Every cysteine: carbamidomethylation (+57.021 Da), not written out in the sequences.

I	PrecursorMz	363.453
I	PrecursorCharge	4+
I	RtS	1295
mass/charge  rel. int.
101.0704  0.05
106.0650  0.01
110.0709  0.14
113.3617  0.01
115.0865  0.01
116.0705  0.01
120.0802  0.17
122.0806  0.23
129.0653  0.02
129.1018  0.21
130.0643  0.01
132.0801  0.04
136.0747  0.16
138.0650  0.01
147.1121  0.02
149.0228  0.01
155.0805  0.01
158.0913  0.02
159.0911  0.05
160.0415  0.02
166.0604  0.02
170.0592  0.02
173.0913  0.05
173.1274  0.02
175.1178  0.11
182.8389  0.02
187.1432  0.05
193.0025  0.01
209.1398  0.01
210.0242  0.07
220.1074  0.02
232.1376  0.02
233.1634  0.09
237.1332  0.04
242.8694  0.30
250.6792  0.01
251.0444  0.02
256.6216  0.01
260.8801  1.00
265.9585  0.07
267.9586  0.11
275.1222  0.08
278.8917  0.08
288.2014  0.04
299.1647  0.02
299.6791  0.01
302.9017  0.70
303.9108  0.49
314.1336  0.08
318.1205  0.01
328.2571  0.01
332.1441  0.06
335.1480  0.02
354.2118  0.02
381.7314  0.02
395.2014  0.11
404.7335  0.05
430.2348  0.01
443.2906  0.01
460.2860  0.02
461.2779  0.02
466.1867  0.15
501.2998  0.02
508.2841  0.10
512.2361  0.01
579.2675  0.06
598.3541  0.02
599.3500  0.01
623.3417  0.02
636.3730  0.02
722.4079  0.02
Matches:
#1 HHGPTITAKLYGR [0.99]
Intensity explained: 18%; Bonds covered: 10 of 12; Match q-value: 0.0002; Source protein: Protein AMBP (AMBP, P02760); Residues the ladder does not order: P4-T5
Peaks accounted for: 136.07 Imm-Y, 110.07 Imm-H, 395.20 y(3), 175.12 y(1), 508.28 y(4), 275.12 b(2), 314.13 b(3)-H2O, 332.14 b(3), 404.73 y(7) 2+, 636.37 y(5), 232.14 y(2), 158.09 y(1)-NH3, 354.21 y(6) 2+, 461.28 y(8) 2+, 512.24 b(5)-H2O, 256.62 b(5)-H2O 2+, 138.07 b(2) 2+

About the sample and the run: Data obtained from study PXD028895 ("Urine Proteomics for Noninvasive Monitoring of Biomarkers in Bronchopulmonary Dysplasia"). The biological material was derived from Homo sapiens. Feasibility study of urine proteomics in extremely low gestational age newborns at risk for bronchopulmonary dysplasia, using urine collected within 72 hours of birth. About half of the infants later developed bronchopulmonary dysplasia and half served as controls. Experimental condition: material: urine; time: within 72 hours of birth; extract: MStern Blotting tryptic digest. Protease for the digest: trypsin. Tandem mass spectra were obtained on Q Exactive by means of HCD fragmentation.